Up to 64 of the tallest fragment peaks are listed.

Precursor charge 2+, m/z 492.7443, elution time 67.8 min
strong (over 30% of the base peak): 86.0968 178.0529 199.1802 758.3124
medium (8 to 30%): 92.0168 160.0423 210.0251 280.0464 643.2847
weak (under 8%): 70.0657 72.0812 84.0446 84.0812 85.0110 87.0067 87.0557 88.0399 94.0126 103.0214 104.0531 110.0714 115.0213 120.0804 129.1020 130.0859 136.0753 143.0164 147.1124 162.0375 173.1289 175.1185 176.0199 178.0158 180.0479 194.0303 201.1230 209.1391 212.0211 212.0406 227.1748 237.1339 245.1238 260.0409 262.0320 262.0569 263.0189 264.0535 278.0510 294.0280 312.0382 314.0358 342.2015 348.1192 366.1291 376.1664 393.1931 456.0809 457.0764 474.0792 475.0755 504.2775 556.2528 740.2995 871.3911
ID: LIDSYMSR (near certain, 99%)
PTMs: none | Molecular formula: C42H69N11O14S | Error: -0.6 ppm | Intensity explained: 59% | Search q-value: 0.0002 | Precursor neutral mass: 983.474 Da | Residues the ladder does not order: M6-S7
Identified fragments:
86.0968	L/I immonium
88.0399	D immonium
104.0531	M immonium
136.0753	Y immonium
175.1185	y_1
199.1802	a_2
227.1748	b_2
245.1238	y_2-17
342.2015	b_3
348.1192	internal-DSY-18
366.1291	internal-DSY
376.1664	y_3-17
393.1931	y_3
556.2528	y_4
643.2847	y_5
740.2995	y_6-18
758.3124	y_6
871.3911	y_7

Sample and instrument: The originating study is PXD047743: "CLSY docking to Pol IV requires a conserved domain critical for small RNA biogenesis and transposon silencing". The sample derives from Arabidopsis thaliana. Flower tissue immunoprecipitation, methanol/ammonium acetate precipitation, reduction, alkylation, trypsin digestion; Easy-nanoLC-1000 coupled to Q-Exactive Plus, data-dependent acquisition, 160 min gradient. Sample conditions: material: flowers, immunoprecipitated. Enzymatic digestion was performed using trypsin.